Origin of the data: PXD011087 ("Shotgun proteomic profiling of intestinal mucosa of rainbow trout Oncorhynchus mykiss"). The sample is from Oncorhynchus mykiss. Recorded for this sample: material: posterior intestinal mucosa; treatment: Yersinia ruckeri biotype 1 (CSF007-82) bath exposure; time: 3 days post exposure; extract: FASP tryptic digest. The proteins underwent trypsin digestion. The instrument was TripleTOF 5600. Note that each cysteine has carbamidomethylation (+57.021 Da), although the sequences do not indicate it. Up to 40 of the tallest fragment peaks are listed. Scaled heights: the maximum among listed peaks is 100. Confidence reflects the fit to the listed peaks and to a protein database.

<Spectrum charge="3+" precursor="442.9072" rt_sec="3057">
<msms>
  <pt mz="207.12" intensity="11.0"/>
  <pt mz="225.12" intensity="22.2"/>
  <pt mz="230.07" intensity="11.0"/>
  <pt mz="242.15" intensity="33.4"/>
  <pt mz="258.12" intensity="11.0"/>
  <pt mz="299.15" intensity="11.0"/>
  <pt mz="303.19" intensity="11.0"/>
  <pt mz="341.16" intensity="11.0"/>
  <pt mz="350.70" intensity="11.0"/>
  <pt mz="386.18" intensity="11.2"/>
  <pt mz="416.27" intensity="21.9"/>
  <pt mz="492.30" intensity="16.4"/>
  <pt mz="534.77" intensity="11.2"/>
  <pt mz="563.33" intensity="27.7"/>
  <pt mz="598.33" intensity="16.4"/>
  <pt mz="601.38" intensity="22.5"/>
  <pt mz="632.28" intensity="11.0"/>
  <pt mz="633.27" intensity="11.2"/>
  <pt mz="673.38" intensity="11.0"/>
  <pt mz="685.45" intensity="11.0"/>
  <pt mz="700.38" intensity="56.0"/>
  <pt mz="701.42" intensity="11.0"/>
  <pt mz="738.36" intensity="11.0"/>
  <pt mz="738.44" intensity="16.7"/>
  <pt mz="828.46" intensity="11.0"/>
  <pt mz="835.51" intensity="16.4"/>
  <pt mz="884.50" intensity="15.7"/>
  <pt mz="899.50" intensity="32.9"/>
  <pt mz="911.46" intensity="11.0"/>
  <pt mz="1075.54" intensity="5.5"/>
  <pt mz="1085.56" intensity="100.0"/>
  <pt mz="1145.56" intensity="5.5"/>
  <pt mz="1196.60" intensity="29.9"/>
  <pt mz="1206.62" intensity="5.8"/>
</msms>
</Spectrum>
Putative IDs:
1. LQWAQHFIQR, probability 0.99
PTMs: none
Share of listed intensity explained: 60%
Backbone bonds with an ion: 6 of 9
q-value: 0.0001
Neutral mass: 1325.700 Da
Residues the ladder does not order: L1-Q2, I8-R10
Annotated peaks: 225.12 -> b2-NH3+, 242.15 -> b2+, 350.70 -> y5++, 386.18 -> QWA internal, 416.27 -> y3+, 534.77 -> y8-NH3++, 563.33 -> y4+, 700.38 -> y5+, 828.46 -> y6+, 899.50 -> y7+, 911.46 -> b7+, 1085.56 -> y8+, 1196.60 -> y9-NH3+